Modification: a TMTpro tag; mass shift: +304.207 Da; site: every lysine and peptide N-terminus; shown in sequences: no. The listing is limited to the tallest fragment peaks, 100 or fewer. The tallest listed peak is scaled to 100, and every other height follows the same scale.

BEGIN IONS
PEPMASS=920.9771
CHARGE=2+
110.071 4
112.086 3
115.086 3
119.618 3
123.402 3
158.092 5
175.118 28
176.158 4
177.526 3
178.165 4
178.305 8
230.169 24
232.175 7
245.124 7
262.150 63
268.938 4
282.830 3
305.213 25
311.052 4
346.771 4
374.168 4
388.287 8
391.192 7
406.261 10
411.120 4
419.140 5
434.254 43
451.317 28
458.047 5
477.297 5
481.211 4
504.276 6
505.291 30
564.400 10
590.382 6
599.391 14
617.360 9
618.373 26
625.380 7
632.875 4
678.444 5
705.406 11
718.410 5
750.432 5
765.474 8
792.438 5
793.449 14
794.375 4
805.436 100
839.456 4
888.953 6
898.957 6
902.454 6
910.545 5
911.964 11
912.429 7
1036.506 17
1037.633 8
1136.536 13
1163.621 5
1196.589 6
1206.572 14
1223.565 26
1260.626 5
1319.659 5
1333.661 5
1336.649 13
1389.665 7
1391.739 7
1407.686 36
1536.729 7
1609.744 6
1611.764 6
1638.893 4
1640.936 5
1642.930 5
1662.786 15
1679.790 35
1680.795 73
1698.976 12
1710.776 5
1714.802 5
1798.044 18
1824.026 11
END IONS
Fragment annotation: y1 +R (175.118), y2 +S (262.150), y3 +E (391.192), y4 +L (504.276), y5 +L (617.360), y6 +T (718.410), y7 +S (805.436), y10 +SED (1136.536), y11 +S (1223.565), y12 +L (1336.649), y13 +A (1407.686), b1 +E (434.254), b2 +A (505.291), b3 +L (618.373), b4 +S (705.406), b5 +S (792.438), b7 +ED (1036.506), y1-NH3 (158.092), y2-NH3 (245.124), y3-NH3 (374.168), y8-H2O (902.454), y13-H2O (1389.665), b9-H2O (1206.572), b10-H2O (1319.659), a1 (406.261), a2 (477.297), a3 (590.382), precursor-H2O++ (911.964), internal SSED (419.140), Imm-R-NH3 (112.086), tag ion (305.213)
Sequences that fit:
1. EALSSEDSTLLESR [high, 99%]
Elemental formula: C70[13C]7H130N18[15N]2O31; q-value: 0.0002; Protein match: 1-phosphatidylinositol 3-phosphate 5-kinase (Pikfyve, Q9Z1T6); Organism: Mus musculus

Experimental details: The material is from Mus musculus. Proteomic atlas of aging across eight mouse tissues (aorta, brain, heart, kidney, liver, lung, gastrocnemius muscle, abdominal skin) from male mice aged 6, 15, 24 and 30 months, with 4 biological replicates per age. Whole-tissue lysates and, for five tissues, a low-soluble protein-enriched fraction were analysed with TMT16plex labelling, so each multiplexed run combines all ages. Enzyme: trypsin. Analysis was carried out on Orbitrap Fusion Lumos.